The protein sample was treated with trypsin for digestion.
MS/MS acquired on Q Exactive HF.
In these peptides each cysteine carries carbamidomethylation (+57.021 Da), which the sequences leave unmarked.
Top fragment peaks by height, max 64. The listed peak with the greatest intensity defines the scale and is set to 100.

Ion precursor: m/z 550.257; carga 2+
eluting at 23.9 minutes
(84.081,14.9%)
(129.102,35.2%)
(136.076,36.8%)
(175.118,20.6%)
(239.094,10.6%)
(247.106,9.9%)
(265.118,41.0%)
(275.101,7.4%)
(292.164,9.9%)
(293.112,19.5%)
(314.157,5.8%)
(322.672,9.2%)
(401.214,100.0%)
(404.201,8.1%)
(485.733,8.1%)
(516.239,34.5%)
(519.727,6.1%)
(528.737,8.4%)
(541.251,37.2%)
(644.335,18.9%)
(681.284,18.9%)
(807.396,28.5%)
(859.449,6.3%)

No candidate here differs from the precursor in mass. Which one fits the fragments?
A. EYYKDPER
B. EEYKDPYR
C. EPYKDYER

Which one? A, EYYKDPER.

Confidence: confident, 99%
Identified fragments:
imm. K-NH3: 84.08
imm. Y: 136.08
y1: 175.12
a2: 265.12
b2-H2O: 275.10
int. YK: 292.16
b2: 293.11
y5-NH3++: 314.16
y5++: 322.67
y3: 401.21
y6++: 404.20
y7++: 485.73
y4: 516.24
precursor-H2O++: 541.25
y5: 644.34
b5-H2O: 681.28
y6: 807.40